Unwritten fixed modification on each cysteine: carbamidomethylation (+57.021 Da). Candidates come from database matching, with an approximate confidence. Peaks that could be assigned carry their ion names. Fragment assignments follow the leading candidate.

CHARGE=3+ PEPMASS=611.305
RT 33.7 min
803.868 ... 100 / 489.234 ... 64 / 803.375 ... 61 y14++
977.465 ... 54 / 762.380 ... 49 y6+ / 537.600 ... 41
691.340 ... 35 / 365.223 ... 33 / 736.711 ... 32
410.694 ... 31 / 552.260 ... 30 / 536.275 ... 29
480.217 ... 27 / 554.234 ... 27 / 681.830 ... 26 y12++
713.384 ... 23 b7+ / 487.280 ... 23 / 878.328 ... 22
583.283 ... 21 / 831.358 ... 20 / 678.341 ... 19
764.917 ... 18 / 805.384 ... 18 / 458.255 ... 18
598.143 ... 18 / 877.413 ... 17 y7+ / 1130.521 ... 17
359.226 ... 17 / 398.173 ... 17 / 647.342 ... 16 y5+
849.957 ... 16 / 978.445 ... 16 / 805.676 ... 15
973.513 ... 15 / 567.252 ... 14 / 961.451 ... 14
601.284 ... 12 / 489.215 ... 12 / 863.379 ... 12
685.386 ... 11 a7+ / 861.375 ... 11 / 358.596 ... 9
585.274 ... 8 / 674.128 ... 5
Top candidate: LIDQATAIEDDETRNK, good
Explained intensity: 19% | Backbone bonds with an ion: 6 of 15

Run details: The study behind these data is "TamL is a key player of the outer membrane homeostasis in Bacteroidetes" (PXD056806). This sample is of Flavobacterium johnsoniae origin. Conditions of this sample: medium: CYE medium. For digestion, trypsin was used. Mass spectrometer used: timsTOF Pro.